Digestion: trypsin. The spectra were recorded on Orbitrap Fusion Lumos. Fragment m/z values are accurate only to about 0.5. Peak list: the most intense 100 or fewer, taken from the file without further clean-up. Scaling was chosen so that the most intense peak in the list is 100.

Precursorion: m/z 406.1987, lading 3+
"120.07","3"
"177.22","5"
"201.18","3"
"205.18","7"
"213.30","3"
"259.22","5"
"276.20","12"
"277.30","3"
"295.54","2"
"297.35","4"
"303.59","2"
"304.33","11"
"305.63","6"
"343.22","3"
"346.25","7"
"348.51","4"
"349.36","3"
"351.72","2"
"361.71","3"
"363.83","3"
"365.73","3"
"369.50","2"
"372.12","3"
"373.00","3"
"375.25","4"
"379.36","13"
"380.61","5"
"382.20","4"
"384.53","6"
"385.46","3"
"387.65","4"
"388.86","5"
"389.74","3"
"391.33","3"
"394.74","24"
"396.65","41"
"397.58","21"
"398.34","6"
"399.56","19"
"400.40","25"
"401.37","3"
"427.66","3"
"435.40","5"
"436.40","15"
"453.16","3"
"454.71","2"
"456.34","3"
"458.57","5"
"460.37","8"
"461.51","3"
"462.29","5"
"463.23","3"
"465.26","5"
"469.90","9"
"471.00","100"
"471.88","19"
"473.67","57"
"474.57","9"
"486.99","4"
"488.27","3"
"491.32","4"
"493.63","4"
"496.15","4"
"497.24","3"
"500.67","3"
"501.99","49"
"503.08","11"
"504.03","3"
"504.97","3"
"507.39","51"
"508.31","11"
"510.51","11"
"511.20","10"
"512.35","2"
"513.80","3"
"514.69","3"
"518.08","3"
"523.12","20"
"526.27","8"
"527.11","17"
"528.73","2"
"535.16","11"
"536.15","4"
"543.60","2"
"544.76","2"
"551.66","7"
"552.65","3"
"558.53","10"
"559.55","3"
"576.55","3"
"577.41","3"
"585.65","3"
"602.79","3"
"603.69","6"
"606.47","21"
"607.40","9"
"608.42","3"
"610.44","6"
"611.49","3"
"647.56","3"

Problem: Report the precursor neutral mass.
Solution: 1215.574 Da, which is the difference m/z − 1.00728 multiplied by 3.

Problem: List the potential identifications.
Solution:
1) DRPSPGFNGNR: probable, 95%

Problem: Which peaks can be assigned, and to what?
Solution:
120.07 imm F
304.33 y5^2
346.25 y3
379.36 b7^2
400.40 p-H2O^3
436.40 b8^2
460.37 y4
461.51 y4 isotope
473.67 y9^2

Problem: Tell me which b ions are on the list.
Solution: b7 and b8.

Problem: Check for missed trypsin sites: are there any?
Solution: No missed sites.